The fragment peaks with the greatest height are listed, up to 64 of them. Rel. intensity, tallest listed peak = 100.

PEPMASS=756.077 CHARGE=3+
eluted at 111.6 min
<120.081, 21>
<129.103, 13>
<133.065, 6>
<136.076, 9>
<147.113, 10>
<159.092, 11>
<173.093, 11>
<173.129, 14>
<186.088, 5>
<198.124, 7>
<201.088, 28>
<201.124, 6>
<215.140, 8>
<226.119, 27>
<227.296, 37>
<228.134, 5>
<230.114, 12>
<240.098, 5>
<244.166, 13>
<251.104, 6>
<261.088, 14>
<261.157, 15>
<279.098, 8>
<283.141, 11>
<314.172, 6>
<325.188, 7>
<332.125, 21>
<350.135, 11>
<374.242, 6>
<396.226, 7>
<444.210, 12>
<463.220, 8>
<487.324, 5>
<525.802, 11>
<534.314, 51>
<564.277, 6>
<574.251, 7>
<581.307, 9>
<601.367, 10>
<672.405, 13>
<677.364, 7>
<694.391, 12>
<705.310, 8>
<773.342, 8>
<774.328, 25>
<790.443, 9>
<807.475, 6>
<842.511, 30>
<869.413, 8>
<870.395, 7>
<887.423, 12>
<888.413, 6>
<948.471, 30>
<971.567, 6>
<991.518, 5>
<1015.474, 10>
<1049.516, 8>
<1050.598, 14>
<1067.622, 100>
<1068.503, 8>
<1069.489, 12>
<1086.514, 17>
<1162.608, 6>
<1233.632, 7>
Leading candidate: AEIGNSSDLQALPQGLANLLNK
Reliability: good, 90%
Lower-ranked matches: nothing close
PTMs: none; Elemental formula: C97H164N28O34; Explained intensity: 57%; Observed mass: 2265.209 Da; Peptide ends: one end was not made by the enzyme; Order not shown by the fragments: A1-E2, G4-D8, L9-Q10, P13-Q14, G15-L16
Annotated peaks:
| m/z | ion |
|---|---|
| 129.103 | y1-H2O |
| 147.113 | y1 |
| 173.093 | a2 |
| 186.088 | internal QG |
| 198.124 | internal PQ-CO |
| 201.088 | b2 |
| 226.119 | internal PQ |
| 228.134 | internal NL |
| 244.166 | y4 2+ |
| 261.157 | y2 |
| 283.141 | internal PQG |
| 314.172 | b3 |
| 374.242 | y3 |
| 396.226 | internal LPQG |
| 444.210 | internal SDLQ |
| 487.324 | y4 |
| 525.802 | y10-NH3 2+ |
| 534.314 | y10 2+ |
| 581.307 | internal PQGLAN |
| 601.367 | y5 |
| 672.405 | y6 |
| 774.328 | b8 |
| 842.511 | y8 |
| 1015.474 | b10 |
| 1050.598 | y10-NH3 |
| 1067.622 | y10 |
| 1068.503 | b11-H2O |
| 1069.489 | b11-NH3 |
| 1086.514 | b11 |

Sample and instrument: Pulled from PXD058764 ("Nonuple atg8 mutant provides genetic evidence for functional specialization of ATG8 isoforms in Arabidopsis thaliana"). The origin of the sample is Arabidopsis thaliana. Sample conditions: strain: Col-0; material: seedlings, 7-day-old; extract: streptavidin pull-down of biotinylated proteins, on-bead trypsin digest. For digestion, trypsin was used. Fragmentation: HCD; instrument: Orbitrap Exploris 480.